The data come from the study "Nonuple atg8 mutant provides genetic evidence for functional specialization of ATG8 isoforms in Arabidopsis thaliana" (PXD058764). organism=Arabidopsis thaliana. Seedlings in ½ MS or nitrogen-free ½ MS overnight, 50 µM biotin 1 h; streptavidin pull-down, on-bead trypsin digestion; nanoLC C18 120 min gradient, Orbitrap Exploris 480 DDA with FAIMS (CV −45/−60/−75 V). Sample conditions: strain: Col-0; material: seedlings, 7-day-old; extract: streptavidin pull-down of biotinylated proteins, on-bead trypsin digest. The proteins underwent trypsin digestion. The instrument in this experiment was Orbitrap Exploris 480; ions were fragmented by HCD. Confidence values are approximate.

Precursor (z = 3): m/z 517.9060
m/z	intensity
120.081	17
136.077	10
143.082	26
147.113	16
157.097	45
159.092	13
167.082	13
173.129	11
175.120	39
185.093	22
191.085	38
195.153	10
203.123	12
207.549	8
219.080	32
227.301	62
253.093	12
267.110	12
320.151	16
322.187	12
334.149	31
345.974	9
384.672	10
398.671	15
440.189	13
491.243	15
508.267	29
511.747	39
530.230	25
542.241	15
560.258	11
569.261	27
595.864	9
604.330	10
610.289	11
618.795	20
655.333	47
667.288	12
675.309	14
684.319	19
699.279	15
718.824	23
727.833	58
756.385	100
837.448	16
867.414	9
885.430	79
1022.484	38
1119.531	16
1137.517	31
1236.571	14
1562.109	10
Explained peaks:
120.081,imm(F)
157.097,a2
159.092,imm(W)
167.082,b2-H2O
175.120,y1
185.093,b2
191.085,int SM-CO
219.080,int SM
253.093,int DH
267.110,int HE
322.187,y2
334.149,b6²⁺
398.671,b7²⁺
440.189,b8-H2O²⁺
491.243,y3-NH3
508.267,y3
511.747,y7²⁺
530.230,b5
560.258,y8-H2O²⁺
569.261,y8²⁺
610.289,y9-NH3²⁺
618.795,y9²⁺
655.333,y4
667.288,b6
675.309,y10-H2O²⁺
684.319,y10²⁺
718.824,y11-H2O²⁺
727.833,y11²⁺
756.385,y5
867.414,y6-H2O
885.430,y6
1022.484,y7
1137.517,y8
1236.571,y9
Peptide call: PSMVDHETFWFR
Probability correct: 99%
Modifications: none
Formula: C72H98N18O19S
Monoisotopic mass: 1550.6976 Da
Error: -0.9 ppm
Explained intensity: 77%
Specificity: one end was not made by the enzyme
Stretches of unproven order: none